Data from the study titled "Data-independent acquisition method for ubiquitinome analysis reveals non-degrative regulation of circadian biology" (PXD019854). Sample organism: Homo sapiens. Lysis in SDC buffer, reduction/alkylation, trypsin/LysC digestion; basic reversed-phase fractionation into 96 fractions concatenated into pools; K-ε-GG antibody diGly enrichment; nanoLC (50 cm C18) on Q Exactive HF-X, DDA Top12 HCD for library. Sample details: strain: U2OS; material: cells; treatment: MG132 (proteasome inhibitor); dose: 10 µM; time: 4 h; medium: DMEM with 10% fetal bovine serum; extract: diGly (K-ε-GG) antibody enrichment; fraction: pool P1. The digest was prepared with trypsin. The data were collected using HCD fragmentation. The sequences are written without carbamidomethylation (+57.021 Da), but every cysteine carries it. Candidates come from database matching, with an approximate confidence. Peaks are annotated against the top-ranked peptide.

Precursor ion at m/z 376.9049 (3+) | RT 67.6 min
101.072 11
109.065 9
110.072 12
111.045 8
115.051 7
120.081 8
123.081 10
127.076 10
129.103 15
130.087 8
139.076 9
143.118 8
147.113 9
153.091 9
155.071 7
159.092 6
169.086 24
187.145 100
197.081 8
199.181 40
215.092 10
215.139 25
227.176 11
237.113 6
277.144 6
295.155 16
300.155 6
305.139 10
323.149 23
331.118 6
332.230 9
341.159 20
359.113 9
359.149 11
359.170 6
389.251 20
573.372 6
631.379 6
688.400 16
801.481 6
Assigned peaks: 187.145: a2, 215.139: b2, 389.251: y2, 688.400: y5, 129.103: y1-H2O, 147.113: y1, 130.087: y1-NH3, 573.372: y4, 801.481: y6, 300.155: int. LDA
Top candidate: TLILDALK[+114.0429]K
Confidence: 0.99
Mods: a diglycine remnant of ubiquitin on K8; Precursor error: +1.3 ppm; Bonds covered: 6 of 8; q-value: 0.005; Protein match: Transcription factor HES-1 (HES1, Q14469); Residues: 59-67; Protein's organism: Homo sapiens